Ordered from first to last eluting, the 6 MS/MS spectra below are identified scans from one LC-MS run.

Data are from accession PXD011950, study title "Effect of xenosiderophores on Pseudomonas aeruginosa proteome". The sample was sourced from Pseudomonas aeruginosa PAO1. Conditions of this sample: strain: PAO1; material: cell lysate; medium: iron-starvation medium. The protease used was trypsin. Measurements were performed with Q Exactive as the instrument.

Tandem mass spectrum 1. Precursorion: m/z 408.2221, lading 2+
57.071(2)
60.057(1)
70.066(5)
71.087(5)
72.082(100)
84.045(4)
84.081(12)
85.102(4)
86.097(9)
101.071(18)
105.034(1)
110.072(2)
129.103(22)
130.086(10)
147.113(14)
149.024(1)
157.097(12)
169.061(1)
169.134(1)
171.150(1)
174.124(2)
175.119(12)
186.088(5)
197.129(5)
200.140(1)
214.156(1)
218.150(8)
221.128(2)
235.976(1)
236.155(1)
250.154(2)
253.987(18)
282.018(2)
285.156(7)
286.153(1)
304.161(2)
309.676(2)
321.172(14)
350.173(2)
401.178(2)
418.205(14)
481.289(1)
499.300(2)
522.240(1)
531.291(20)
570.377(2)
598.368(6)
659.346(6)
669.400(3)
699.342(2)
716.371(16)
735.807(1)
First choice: VGQINER, probability 0.99
Protein match: Probable chemotaxis transducer (PA1608, Q9I3B3) | Observed mass: 814.430 Da
Ion assignments:
y1 175.119
y2 304.161
y3 418.205
y4 531.291
y5 659.346
y6 716.371
b2 157.097
b3 285.156
y2-H2O 286.153
y3-NH3 401.178
y5-H2O^2 321.172
y6-NH3 699.342
y6-NH3^2 350.173
a2 129.103
int. GQ 186.088
imm V 72.082
imm E-H2O 84.045
imm L/I 86.097
imm Q 101.071

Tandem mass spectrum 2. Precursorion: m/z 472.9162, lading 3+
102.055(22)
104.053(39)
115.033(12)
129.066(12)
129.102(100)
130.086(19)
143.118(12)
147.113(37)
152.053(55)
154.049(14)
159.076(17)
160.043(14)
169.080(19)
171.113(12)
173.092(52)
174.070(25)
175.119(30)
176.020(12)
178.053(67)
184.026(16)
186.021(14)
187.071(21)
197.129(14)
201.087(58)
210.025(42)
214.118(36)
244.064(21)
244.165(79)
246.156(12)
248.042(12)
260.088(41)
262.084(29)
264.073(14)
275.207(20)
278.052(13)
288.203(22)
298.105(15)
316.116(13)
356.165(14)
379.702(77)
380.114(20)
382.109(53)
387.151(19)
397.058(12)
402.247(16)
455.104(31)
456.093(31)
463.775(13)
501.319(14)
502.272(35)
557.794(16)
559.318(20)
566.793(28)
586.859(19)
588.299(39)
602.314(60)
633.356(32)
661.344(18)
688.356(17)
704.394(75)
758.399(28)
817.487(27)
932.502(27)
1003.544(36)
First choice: GGVAEADIATQEKK, probability 0.99
Protein match: Leucine--tRNA ligase (leuS, Q9HX33) | Observed mass: 1415.727 Da
Ion assignments:
y1 147.113
y2 275.207
y5 633.356
y6 704.394
y7 817.487
y8 932.502
y9 1003.544
y9^2 502.272
y10^2 566.793
y11^2 602.314
b3 214.118
y1-H2O 129.102
y1-NH3 130.086
y10-H2O^2 557.794
int. EAD-H2O 298.105
int. EAD 316.116
int. AEAD 387.151
imm E 102.055

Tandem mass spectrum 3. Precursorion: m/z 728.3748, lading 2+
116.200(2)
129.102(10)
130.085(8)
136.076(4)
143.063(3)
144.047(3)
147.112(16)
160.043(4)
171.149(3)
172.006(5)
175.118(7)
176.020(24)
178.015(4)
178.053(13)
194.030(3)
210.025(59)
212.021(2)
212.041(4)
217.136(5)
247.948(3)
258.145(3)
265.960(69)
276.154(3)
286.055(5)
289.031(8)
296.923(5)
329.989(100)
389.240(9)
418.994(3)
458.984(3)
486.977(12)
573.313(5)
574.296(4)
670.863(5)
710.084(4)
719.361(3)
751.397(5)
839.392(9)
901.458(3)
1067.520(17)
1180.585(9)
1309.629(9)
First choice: DQNLRPDIDLEK, probability 0.90
Protein match: Probable acyl-CoA thiolase (PA4785, Q9HV23) | Observed mass: 1454.735 Da
Ion assignments:
y1 147.112
y2 276.154
y3 389.240
y11^2 670.863
b7 839.392
b9 1067.520
b10 1180.585
b11 1309.629
y1-H2O 129.102
y1-NH3 130.085
y2-H2O 258.145
parent-H2O^2 719.361

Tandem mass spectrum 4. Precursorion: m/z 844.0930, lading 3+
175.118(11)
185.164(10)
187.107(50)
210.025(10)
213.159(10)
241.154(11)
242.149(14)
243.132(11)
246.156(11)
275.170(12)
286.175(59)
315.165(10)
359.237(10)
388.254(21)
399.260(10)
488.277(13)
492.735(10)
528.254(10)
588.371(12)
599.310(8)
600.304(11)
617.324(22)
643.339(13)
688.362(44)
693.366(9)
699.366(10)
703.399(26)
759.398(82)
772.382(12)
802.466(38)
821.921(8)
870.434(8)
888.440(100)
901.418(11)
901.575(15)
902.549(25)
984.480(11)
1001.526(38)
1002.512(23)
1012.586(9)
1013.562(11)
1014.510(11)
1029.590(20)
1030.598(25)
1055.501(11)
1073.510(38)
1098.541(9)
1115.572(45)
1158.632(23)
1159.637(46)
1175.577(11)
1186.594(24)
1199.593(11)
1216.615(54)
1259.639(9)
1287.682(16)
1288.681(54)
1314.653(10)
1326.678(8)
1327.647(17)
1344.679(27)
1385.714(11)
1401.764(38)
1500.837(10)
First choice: ATKGGDIEETALQTNLEAAEEIAR, probability 0.99
Protein match: Ribonuclease E (rne, Q9HZM8) | Observed mass: 2529.257 Da
Ion assignments:
y1 175.118
y2 246.156
y3 359.237
y4 488.277
y5 617.324
y6 688.362
y7 759.398
y8 888.440
y9 1001.526
y10 1115.572
y11 1216.615
y12 1344.679
b7 643.339
b8 772.382
b9 901.418
b11 1073.510
b12 1186.594
b13 1314.653
b16^2 821.921
y5-H2O 599.310
y5-NH3 600.304
y8-H2O 870.434
y10-NH3 1098.541
y11-NH3 1199.593
y12-NH3 1327.647
b10-H2O^2 492.735
b11-H2O 1055.501
b11-H2O^2 528.254
int. LQ 242.149
int. IE 243.132
Probably co-isolated: SVVLEEQVVDTVLQK (2+), giving b2 187.107, y2 275.170, b3 286.175, y3 388.254, b4 399.260, y5 588.371, y6 703.399, y7 802.466, y9 1029.590, y10 1158.632, y11 1287.682

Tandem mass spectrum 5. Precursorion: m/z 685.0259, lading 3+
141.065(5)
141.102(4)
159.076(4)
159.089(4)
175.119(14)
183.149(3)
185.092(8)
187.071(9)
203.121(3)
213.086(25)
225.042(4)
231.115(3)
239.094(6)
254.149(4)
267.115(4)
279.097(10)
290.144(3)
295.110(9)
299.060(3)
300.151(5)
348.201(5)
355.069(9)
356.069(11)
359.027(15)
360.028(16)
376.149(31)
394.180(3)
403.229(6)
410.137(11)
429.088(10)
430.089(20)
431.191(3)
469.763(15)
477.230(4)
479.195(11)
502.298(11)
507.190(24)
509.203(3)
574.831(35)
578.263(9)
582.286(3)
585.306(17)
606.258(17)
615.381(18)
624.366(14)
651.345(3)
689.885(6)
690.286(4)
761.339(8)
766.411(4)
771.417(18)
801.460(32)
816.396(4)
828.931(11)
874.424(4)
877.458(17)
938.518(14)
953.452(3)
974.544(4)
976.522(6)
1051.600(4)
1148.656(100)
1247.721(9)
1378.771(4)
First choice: ADLPDYMVPLHWLVLDR, probability 0.99
Protein match: PvdL (pvdL, Q9I157) | Observed mass: 2052.056 Da
Ion assignments:
y1 175.119
y2 290.144
y3 403.229
y4 502.298
y5 615.381
y6 801.460
y7 938.518
y7^2 469.763
y8 1051.600
y9 1148.656
y9^2 574.831
y10 1247.721
y10^2 624.366
y11 1378.771
y11^2 689.885
y12^2 771.417
y13^2 828.931
y14^2 877.458
y14^3 585.306
b2 187.071
a2 159.076
int. PD-CO 185.092
int. MV-CO 203.121
int. PD 213.086
int. MV 231.115
int. YM-CO 267.115
int. DY 279.097
int. YM 295.110
int. PLH 348.201
int. PDY 376.149
int. YMV 394.180
int. DYM 410.137
int. PDYM 507.190
int. DYMV 509.203
int. PDYMV 606.258
imm W 159.089

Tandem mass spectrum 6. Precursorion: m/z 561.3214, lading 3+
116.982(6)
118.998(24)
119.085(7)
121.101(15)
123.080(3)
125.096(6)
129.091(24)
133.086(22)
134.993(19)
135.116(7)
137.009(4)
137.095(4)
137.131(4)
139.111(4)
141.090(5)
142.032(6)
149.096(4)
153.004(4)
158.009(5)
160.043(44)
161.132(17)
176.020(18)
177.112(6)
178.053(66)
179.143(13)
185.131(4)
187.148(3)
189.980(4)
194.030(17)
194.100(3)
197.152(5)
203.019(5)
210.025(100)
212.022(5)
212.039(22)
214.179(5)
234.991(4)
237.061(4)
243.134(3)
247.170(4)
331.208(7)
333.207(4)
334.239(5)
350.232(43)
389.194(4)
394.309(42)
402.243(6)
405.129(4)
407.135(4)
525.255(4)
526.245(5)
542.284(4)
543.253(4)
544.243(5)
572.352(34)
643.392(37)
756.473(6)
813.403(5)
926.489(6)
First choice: IELGEIEAALAGLAGVR, probability 0.90
Protein match: Pyoverdine synthetase D (pvdD, Q9I182) | Observed mass: 1680.942 Da
Ion assignments:
y3 331.208
y4 402.243
y6 572.352
y7 643.392
y8 756.473
b2 243.134
b5 542.284
b9 926.489